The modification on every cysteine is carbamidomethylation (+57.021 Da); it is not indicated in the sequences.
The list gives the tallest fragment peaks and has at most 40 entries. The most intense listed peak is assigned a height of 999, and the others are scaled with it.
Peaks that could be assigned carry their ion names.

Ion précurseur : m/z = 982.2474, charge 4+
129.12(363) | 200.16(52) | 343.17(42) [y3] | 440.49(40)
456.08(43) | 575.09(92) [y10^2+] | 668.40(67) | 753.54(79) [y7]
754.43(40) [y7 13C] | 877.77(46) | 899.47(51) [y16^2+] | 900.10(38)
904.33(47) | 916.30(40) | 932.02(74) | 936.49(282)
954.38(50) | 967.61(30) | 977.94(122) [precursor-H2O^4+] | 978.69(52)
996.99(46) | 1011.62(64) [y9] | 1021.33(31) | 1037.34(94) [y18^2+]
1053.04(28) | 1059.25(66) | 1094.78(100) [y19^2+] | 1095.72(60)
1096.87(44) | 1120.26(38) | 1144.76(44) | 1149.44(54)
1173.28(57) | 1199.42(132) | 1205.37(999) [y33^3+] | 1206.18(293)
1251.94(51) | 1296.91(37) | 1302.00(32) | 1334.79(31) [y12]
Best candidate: LAKPASALLSDIDKNTVDFQANYDGEHEEPTVLPAR via the M+1 peak (85%); else something else (15%)
PTMs: none
Elemental formula: C172H270N46O59
Share of listed intensity explained: 43%
Bond coverage: 9 of 35
Taxon: Methylorubrum extorquens
Residues the ladder does not order: L1-K3, P4-V17, F19-Q20, A21-D24, G25-E26, P30-L33, P34-R36

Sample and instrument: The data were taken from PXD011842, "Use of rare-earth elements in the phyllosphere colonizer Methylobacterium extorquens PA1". The analysed material came from Methylorubrum extorquens PA1. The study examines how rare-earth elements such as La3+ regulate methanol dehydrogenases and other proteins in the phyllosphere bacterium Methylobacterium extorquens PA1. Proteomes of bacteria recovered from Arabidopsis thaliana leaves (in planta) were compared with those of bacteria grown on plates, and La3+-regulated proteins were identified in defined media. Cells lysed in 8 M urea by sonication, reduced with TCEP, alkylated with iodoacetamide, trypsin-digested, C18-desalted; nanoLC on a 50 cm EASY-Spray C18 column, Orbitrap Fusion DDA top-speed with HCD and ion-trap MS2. Proteolysis: trypsin. The instrument in this experiment was Orbitrap Fusion; ions were fragmented by HCD. Fragments were measured at unit resolution, so match them within 0.5 m/z.